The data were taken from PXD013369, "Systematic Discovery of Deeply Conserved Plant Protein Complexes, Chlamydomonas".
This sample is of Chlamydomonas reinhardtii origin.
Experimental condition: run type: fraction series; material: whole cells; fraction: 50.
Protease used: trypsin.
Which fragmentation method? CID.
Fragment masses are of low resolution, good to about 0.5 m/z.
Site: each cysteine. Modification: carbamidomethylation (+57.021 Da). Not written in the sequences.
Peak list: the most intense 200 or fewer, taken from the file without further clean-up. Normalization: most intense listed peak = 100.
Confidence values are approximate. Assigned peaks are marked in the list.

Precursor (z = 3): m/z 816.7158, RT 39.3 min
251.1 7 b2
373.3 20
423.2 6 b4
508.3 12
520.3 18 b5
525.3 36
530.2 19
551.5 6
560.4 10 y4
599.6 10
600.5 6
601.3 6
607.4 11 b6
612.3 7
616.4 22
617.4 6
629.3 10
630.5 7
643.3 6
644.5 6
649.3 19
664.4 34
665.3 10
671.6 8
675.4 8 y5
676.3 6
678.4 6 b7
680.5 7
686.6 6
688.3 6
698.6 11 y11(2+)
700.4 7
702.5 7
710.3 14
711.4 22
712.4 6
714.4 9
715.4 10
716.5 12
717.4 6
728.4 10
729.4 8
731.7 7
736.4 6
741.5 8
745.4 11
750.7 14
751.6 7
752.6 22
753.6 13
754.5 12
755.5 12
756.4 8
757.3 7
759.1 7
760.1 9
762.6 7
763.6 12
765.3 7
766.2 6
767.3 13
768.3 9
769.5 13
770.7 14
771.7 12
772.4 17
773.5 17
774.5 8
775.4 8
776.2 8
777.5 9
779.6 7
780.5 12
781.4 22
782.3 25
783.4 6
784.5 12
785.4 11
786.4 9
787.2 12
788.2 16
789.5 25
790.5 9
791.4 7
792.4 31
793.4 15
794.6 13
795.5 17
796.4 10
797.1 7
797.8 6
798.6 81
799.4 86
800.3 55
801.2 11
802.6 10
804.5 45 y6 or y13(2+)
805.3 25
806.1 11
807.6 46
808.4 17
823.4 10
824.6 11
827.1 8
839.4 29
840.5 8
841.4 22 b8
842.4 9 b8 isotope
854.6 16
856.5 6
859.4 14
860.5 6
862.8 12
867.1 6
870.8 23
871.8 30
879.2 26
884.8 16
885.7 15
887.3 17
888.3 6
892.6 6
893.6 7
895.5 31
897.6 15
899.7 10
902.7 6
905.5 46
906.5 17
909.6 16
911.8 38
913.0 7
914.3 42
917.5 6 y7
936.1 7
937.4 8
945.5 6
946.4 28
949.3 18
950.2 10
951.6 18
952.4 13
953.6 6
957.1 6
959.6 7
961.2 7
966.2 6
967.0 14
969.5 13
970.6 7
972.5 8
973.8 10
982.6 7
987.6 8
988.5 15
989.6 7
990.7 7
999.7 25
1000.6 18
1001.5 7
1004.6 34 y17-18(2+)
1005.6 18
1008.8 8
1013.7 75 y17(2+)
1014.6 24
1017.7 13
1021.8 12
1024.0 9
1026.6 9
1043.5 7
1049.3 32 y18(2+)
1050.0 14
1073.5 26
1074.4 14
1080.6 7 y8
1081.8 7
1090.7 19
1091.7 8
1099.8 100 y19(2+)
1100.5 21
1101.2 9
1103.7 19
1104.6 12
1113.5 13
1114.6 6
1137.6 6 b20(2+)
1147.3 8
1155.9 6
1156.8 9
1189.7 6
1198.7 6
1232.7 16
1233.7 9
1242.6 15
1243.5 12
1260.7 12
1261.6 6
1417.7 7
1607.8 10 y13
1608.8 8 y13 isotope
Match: HLTAPSAYPDAEDYIEDQKER
Estimated confidence: 99%
Lower-ranked matches: none
Formula: C106H158N28O39 | Theoretical neutral mass: 2447.1241 Da | Error: +0.6 ppm | Bonds covered: 13 of 20 | Protein: Histone deacetylase domain-containing protein (CHLRE_11g467751v5, A0A2K3D7W9) | Taxon: Chlamydomonas reinhardtii | Neutral mass: 2447.126 Da | Order not shown by the fragments: H1-L2, P9-D10, A11-D13, I15-E16, Q18-E20